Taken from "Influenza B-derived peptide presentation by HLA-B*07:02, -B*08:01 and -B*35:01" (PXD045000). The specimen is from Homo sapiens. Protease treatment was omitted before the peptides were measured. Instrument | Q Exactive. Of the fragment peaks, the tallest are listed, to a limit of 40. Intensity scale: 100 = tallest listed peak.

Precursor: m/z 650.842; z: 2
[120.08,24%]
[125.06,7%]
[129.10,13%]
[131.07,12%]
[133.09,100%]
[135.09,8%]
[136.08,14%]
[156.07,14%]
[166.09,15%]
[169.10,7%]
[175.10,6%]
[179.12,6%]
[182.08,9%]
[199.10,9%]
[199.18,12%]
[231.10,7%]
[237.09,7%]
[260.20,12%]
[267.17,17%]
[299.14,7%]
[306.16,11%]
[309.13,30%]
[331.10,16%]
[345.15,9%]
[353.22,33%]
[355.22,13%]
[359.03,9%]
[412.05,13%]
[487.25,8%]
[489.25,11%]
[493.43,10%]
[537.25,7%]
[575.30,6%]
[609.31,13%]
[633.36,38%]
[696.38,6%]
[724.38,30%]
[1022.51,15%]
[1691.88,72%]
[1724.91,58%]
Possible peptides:
  HPALSAFPSNIF - good, 85%
  something unlisted - speculative, 15%
Modifications: none
Monoisotopic mass: 1299.6612 Da
Cleavages seen: 4 of 11
Protein match: Regulator of nonsense transcripts 1 (UPF1, Q92900)
Protein positions: 716-727
Observed mass: 1299.669 Da
Residues the ladder does not order: H1-A3, L4-F7, P8-N10
Fragment assignments: 120.08 imm F; 166.09 y1; 306.16 b3; 696.38 a7; 724.38 b7; 1022.51 b10